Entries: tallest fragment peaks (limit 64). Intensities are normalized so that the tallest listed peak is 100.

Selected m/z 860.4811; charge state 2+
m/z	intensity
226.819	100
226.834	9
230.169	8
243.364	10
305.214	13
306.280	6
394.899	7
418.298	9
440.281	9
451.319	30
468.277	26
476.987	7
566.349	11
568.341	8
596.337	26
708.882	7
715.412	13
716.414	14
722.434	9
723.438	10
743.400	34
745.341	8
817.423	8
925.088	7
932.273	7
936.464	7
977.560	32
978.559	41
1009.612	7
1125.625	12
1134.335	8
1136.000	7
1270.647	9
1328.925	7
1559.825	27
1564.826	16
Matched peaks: y1 = 451.319, y2 = 566.349, y4 = 722.434, y7 = 977.560, b1 = 468.277, b2 = 596.337, b3 = 743.400, a1 = 440.281, a2 = 568.341, a3 = 715.412, cleaved tag = 305.214
First choice: (tmtpro)-YQFPSAGVDK(tmtpro)
Conf.: secure
Other contenders: none
Calculated mass: 1718.9489 Da | Share of listed intensity explained: 37% | Bonds covered: 6 of 9 | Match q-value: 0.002 | Organism: Bdellovibrio bacteriovorus | Residues the ladder does not order: P4-A6, G7-V8

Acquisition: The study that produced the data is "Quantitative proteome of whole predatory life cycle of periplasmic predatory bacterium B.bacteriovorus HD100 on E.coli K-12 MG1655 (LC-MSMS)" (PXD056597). The sample derives from Bdellovibrio bacteriovorus HD100. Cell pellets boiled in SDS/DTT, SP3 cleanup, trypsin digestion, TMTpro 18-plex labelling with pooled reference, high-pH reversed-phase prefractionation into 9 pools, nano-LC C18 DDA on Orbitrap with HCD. Sample conditions: strain: HD100 and K-12 MG1655; material: cell pellet; genotype: wild type; medium: Ca/HEPES buffer. Proteins were subjected to digestion with trypsin. The mass spectrometer used for acquisition was Orbitrap Fusion Lumos.